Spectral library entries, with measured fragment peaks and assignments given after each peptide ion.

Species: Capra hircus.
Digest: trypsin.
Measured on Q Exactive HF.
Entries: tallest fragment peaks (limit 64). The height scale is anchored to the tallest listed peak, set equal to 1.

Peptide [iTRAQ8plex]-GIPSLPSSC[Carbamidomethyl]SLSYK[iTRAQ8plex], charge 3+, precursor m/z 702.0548
```text
105.066 0.03
110.071 0.06
129.102 0.03
133.043 0.11 immonium C(cam)
136.075 0.09 immonium Y
139.086 0.06
141.092 0.08
143.107 0.03
145.101 0.06
147.110 0.15
157.061 0.03
157.097 0.12 int(PS-CO)
159.104 0.04
167.082 0.20 int(PS-H2O)
173.129 0.07 int(SL-CO)
185.092 0.19 int(PS)
201.124 0.04 int(SL)
201.182 0.15
203.184 0.19
205.190 0.05
213.115 0.03
219.192 0.14
221.194 0.18
223.108 0.04
223.201 0.03
226.083 0.04
227.429 0.04
231.125 0.03
236.104 0.05
248.070 0.05 int(SC[Carbamidomethyl])
254.113 0.16 int(PSS-H2O)
270.145 0.04
272.124 0.06 int(PSS)
280.167 0.04
289.152 0.03
305.209 0.07 intact tag
317.093 0.03
321.199 0.05
323.136 0.08
343.142 0.04
361.228 0.03
362.229 0.59 b1
377.740 0.03
404.160 0.03
410.168 0.05
414.144 0.03
447.319 0.36 a2
451.314 0.40 y1
474.313 0.06
475.314 1.00 b2
501.176 0.03
572.370 0.03 b3
614.377 0.24 y2
631.401 0.05 a4
641.388 0.30 b4-H2O
659.399 0.33 b4
726.478 0.04
744.487 0.20 a5
754.472 0.16 b5-H2O
771.478 0.03
772.482 0.56 b5
814.493 0.07 y4
901.533 0.07 y5
956.559 0.04 b7
```
Confidence in the match: 99%

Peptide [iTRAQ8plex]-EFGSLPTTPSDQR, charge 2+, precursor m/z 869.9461
```text
112.087 0.03 immonium R-NH3
127.086 0.09
139.087 0.04
141.103 0.04
145.100 0.06
147.110 0.10
149.117 0.04
155.082 0.04
158.093 0.03 y1-NH3
159.104 0.03
171.076 0.05
175.119 0.22 y1
181.097 0.04
191.106 0.04
201.181 0.16
203.183 0.11
205.191 0.06
219.192 0.06
221.194 0.05
226.119 0.03
227.413 0.06
268.136 0.07
269.124 0.03
282.147 0.05
285.163 0.04
286.150 0.13 y2-NH3
300.118 0.05 int(PSD)
303.178 1.00 y2
304.223 0.03
305.208 0.05
401.170 0.03 y3-NH3
406.255 0.06 a1
428.177 0.05 int(PSDQ)
434.251 0.50 b1
445.207 0.04
542.261 0.04
553.325 0.06 a2
568.232 0.03
581.318 0.10 b2
585.261 0.12 y5-NH3
602.288 0.14 y5
638.341 0.09 b3
697.384 0.09 a4
703.337 0.03 y6
707.364 0.16 b4-H2O
725.374 0.23 b4
792.452 0.03
804.385 0.03 y7
810.458 0.09
820.454 0.05 b5-H2O
838.457 0.13 b5
857.412 0.05
884.408 0.05 y8-NH3
901.439 0.30 y8
1014.521 0.07 y9
1101.558 0.05 y10
1158.572 0.11 y11
1261.619 0.03
1305.638 0.19 y12
1416.681 0.05
1434.686 0.22
1520.714 0.04
1592.827 0.03
1596.783 0.03
```
Confidence in the match: 99%